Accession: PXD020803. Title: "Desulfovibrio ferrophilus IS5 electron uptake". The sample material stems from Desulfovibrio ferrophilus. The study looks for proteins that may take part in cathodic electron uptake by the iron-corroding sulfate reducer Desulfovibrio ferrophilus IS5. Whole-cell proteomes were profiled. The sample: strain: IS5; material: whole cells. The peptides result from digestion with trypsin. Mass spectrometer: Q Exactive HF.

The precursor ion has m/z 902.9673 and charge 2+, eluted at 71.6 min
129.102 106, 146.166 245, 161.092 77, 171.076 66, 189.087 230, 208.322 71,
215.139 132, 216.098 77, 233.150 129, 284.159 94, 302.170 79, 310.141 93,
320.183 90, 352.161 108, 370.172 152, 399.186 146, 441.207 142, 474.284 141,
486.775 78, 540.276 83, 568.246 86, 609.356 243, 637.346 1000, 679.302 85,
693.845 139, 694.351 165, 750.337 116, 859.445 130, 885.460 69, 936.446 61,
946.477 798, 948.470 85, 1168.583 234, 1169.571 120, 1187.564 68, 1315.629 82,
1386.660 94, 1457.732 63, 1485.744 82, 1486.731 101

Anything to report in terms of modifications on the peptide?
None.

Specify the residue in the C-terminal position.
Leucine or isoleucine, written L/I.

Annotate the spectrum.
161.092 [int ST-CO], 171.076 [int ST-H2O], 189.087 [int ST], 215.139 [y2-H2O], 216.098 [int SQ], 233.150 [y2], 302.170 [y3-H2O], 310.141 [int PPD], 320.183 [y3], 370.172 [int PGSQ], 441.207 [int PGSQA], 474.284 [b4], 540.276 [int PGSQAV], 637.346 [b5], 693.845 [b13++], 694.351 [b13++ 13C], 859.445 [y9], 946.477 [b8], 1168.583 [y12], 1169.571 [b11-H2O], 1187.564 [b11], 1315.629 [b12], 1386.660 [b13], 1485.744 [b14]

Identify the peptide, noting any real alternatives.
RGLFYPPDPGSQAVSTL
Assignment confidence: 0.99

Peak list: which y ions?
y2, y3, y9 and y12.